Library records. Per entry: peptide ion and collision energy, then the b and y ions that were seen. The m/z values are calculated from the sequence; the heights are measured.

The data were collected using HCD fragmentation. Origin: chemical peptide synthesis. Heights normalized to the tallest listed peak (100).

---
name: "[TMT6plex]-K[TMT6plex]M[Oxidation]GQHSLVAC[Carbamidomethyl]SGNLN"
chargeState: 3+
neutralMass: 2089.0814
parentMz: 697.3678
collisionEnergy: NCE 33
peak_mz: [133.061,246.145,294.218,460.275,504.241,528.805,572.321,587.428,628.863,678.397,713.916,793.931,837.447,865.958,919.544,922.979,979.521,1056.602]
rel: [22,19,1,4,2,16,45,3,68,100,92,16,5,21,2,55,2,2]
annotation: ["y1","y2","b1++","b4++","y5","b5++","b6++","b1","b7++","b8++","b9++","b10++","b11++","b12++","b4","b13++","b14++","b5"]

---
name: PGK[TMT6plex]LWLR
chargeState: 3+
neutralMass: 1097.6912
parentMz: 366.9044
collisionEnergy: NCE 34
peak_mz: [155.081,175.119,256.673,288.203,313.215,472.816,474.282,501.327,512.339,587.366]
rel: [15,22,19,11,1,18,22,100,7,13]
annotation: ["b2","y1","b3++","y2","b4++","y5++","y3","y6++","b3","y4"]

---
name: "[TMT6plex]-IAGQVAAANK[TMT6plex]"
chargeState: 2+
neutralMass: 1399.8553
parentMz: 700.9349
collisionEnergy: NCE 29
peak_mz: [343.254,376.276,414.291,471.313,490.319,561.356,599.371,632.393,698.440,703.430,769.477,802.498,840.514,911.551,987.578,1058.616]
rel: [79,26,48,9,25,36,40,36,59,74,28,33,28,25,44,100]
annotation: ["b1","y1","b2","b3","y2","y3","b4","y4","b5","y5","b6","y6","b7","b8","y8","y9"]

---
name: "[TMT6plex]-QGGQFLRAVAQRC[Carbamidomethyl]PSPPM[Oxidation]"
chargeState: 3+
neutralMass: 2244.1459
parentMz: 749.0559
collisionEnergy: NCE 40
peak_mz: [120.081,166.053,263.106,358.229,360.159,415.250,472.272,508.796,544.314,593.848,600.330,629.367,693.396,747.399,771.447,860.483]
rel: [49,53,72,47,56,14,18,32,14,35,100,30,47,58,9,26]
annotation: ["Imm-F","y1","y2","b1","y3","b2","b3","b7++","b8++","b9++","b4","b10++","b11++","b5","b12++","b6"]

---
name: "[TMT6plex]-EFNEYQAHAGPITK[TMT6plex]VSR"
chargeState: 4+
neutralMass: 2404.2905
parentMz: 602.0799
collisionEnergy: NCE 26
peak_mz: [175.119,181.113,262.151,359.213,410.266,432.265,455.944,506.281,515.335,543.845,552.984,579.364,620.324,624.796,647.893,660.315,682.367,683.036,683.412,688.825,715.390,744.400,747.441,749.367,819.525,828.973,912.430,1029.662,1040.489,1086.683,1111.526,1157.720]
rel: [24,9,3,8,1,36,7,10,18,74,6,100,28,13,61,9,6,5,45,5,5,6,13,84,3,5,30,3,28,13,30,9]
annotation: ["y1","y3++","y2","b1","y5++","y10+++","y11+++","b2","y7++","y8++","y13+++","y9++","b3","b8++","y10++","b9++","b14+++","y16+++","y11++","b10++","b15+++","b16+++","y12++","b4","y5","y13++","b5","y7","b6","y8","b7","y9"]